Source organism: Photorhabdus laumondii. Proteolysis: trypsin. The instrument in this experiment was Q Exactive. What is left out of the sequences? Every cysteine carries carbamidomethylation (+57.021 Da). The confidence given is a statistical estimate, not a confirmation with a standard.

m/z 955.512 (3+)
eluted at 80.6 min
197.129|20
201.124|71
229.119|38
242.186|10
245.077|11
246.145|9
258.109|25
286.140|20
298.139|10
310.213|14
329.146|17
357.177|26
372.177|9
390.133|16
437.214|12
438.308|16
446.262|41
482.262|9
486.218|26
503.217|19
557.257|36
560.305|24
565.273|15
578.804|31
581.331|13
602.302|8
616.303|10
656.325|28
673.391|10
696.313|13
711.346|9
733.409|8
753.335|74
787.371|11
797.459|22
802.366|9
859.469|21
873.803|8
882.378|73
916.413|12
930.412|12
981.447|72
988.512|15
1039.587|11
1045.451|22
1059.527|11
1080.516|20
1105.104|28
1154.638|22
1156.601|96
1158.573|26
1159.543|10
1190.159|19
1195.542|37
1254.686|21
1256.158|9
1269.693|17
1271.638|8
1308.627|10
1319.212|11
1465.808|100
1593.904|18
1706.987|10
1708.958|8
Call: DLQEAVMEEIIKPVLPAEWLNPTTK, very strong
Modifications: none; Chemical formula: C130H210N30O40S; Calculated mass: 2863.5041 Da
Assignments: 1465.808 [y(13)]; 1156.601 [y(10)]; 201.124 [a(2)]; 446.262 [y(4)]; 229.119 [b(2)]; 557.257 [b(5)]; 578.804 [y(10)++]; 1105.104 [y(19)++]; 656.325 [b(6)]; 486.218 [b(4)]; 357.177 [b(3)]; 258.109 [int QE]; 560.305 [y(5)]; 1045.451 [b(9)]; 1154.638 [y(20)++]; 797.459 [y(14)++]; 1254.686 [y(22)++]; 859.469 [y(7)]; 197.129 [int PV]; 1190.159 [y(21)++]; 503.217 [int MEEI]; 1593.904 [y(14)]; 1269.693 [y(11)]; 329.146 [int QEA]; 438.308 [int IKPV]; 390.133 [int MEE]; 988.512 [y(8)]; 310.213 [int PVL]; 916.413 [b(8)]; 1039.587 [y(18)++]; 787.371 [b(7)]; 298.139 [int PAE]; 242.186 [int IK]; 673.391 [y(6)]; 1706.987 [y(15)]; 372.177 [int EEI]; 711.346 [int PAEWLN]; 733.409 [y(13)++]
Probably mixed in: EGVITVEEGTGLEDELDVVEGMQFDR, 3+, precursor 956.12. Ions: 286.140 [b(3)]; 437.214 [y(3)]; 565.273 [y(4)]; 696.313 [y(5)]; 753.335 [y(6)]; 882.378 [y(7)]; 981.447 [y(8)]; 1080.516 [y(9)]; 1195.542 [y(10)]; 1308.627 [y(11)]